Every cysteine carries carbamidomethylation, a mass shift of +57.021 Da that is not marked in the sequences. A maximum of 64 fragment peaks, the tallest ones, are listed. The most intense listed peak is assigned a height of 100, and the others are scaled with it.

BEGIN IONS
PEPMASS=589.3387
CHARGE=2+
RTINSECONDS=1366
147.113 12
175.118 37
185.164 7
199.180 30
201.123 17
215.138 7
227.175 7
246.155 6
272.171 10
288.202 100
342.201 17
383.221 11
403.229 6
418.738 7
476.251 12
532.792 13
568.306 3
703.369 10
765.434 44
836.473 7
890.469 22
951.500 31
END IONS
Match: ILDAPHKDLR
Conf.: 0.99
Alternative assignments: none close
Mods: none
Formula: C52H88N16O15
Calculated mass: 1176.6615 Da
Intensity explained: 83%
Backbone bonds with an ion: 7 of 9
Neutral mass: 1176.663 Da
Annotation:
y1+ 175.118
a2+ 199.180
b2+ 227.175
y2+ 288.202
b3+ 342.201
y6++ 383.221
y3+ 403.229
y7++ 418.738
y8++ 476.251
y9++ 532.792
y6+ 765.434
y7+ 836.473
b8+ 890.469
y8+ 951.500

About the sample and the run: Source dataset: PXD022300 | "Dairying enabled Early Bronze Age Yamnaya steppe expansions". Conditions of this sample: organism: Homo sapiens; material: dental calculus (ancient). Digestion enzyme: trypsin. What were the spectra measured on? Q Exactive HF.